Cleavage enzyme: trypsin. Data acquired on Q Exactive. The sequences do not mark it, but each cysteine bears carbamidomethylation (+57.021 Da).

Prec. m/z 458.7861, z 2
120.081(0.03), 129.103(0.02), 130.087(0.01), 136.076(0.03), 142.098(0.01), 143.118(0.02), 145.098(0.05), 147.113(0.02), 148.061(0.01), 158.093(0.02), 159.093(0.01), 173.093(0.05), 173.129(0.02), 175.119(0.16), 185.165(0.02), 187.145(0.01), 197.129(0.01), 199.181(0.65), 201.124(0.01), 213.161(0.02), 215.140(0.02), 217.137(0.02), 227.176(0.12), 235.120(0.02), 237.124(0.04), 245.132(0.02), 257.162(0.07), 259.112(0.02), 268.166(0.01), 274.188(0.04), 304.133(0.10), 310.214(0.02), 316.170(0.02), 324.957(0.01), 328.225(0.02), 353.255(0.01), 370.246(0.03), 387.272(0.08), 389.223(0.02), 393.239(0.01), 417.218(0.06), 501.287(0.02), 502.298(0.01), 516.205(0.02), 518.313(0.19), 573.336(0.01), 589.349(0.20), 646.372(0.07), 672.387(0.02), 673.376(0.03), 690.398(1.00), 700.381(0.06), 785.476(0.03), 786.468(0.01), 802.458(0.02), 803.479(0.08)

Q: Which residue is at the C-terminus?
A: R, arginine.

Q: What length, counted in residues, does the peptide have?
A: Its length is 8 residues.

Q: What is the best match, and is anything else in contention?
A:
1. LITAMIVR	near certain, 99%

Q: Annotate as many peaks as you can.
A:
mz,ion
145.098,internal TA-CO
158.093,y1-NH3
173.093,internal TA
175.119,y1
185.165,internal IV-CO
187.145,internal IT-CO
197.129,internal IT-H2O
199.181,a2
213.161,internal IV
215.140,internal IT
217.137,internal MI-CO
227.176,b2
245.132,internal MI
257.162,y2-NH3
274.188,y2
304.133,internal TAM
310.214,b3-H2O
316.170,internal AMI
328.225,b3
370.246,y3-NH3
387.272,y3
393.239,y7-H2O++
417.218,internal ITAM
501.287,y4-NH3
502.298,y4-NH3 iso1
518.313,y4
589.349,y5
672.387,y6-H2O
673.376,y6-NH3
690.398,y6
785.476,y7-H2O
786.468,y7-H2O iso1
803.479,y7

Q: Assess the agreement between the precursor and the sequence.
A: Against the calculated m/z of 458.7861, the error is +0.1 ppm.

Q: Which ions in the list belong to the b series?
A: b2 and b3.

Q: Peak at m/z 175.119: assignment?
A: Assignment for m/z 175.119: y1, i.e. the last residue (R), charge 1+.

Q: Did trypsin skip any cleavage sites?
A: No missed cleavages.